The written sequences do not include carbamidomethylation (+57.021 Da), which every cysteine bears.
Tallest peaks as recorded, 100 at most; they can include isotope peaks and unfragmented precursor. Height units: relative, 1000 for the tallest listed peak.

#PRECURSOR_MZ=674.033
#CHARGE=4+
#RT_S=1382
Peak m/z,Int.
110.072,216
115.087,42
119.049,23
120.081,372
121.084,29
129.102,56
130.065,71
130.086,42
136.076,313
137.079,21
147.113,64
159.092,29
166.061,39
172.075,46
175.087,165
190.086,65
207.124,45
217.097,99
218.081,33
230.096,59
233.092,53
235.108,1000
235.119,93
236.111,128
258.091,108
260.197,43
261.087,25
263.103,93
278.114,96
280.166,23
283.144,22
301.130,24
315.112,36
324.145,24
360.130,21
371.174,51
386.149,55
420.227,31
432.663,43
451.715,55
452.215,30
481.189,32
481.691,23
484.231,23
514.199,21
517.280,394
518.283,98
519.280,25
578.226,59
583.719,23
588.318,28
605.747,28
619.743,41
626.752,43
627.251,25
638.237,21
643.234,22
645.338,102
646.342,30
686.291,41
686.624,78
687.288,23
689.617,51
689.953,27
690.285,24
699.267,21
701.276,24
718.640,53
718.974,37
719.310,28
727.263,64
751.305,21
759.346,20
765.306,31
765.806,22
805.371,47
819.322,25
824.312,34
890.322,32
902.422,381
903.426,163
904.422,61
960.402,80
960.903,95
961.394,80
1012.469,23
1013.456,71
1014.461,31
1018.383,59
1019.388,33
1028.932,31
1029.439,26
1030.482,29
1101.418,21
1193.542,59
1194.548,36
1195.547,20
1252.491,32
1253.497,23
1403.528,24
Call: DFYNPHGGCEWHYQPCGAPCLK (99%)
Mods: only the fixed ones
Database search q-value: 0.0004
Observed mass: 2692.103 Da
Cleavage: one end was not made by the enzyme
Residues the ladder does not order: D1-F2, Y3-N4, G7-H12
Explained peaks: 235.108 is a2 | 517.280 is y4 | 902.422 is y8 | 120.081 is immonium F | 136.076 is immonium Y | 110.072 is immonium H | 903.426 is y8 13C | 236.111 is a2 13C | 258.091 is internal PC | 645.338 is y6 | 518.283 is y4 13C | 278.114 is internal YN | 960.903 is y16(2+) 13C | 263.103 is b2 | 235.119 is internal PH | 960.402 is y16(2+) | 686.624 is y17(3+) 13C | 1013.456 is y9-17 | 147.113 is y1 | 904.422 is y8 13C2 | 230.096 is internal PC-28 | 1193.542 is y10 | 129.102 is y1-18 | 386.149 is internal QPC | 451.715 is y8(2+) | 718.640 is y18(3+) | 371.174 is internal PCL | 805.371 is y7 | 207.124 is internal PH-28 | 260.197 is y2 | 130.086 is y1-17 | 686.291 is y17(3+) | 718.974 is y18(3+) 13C | 315.112 is internal PCG | 1194.548 is y10 13C | 1014.461 is y9-17 13C | 1028.932 is y17(2+) | 420.227 is y3 | 646.342 is y6 13C | 452.215 is y8(2+) 13C | 159.092 is immonium W | 121.084 is immonium F 13C | 1030.482 is y9 | 588.318 is y5 | 719.310 is y18(3+) 13C2 | 1029.439 is y17(2+) 13C | 301.130 is internal HY | 324.145 is internal WH | 643.234 is internal PCGAPC | 137.079 is immonium Y 13C | 638.237 is internal PHGGCE | 1195.547 is y10 13C2

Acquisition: Taxonomy: Homo sapiens. Sample details: material: sputum. Protease for the digest: trypsin. Instrument of acquisition: Q Exactive HF.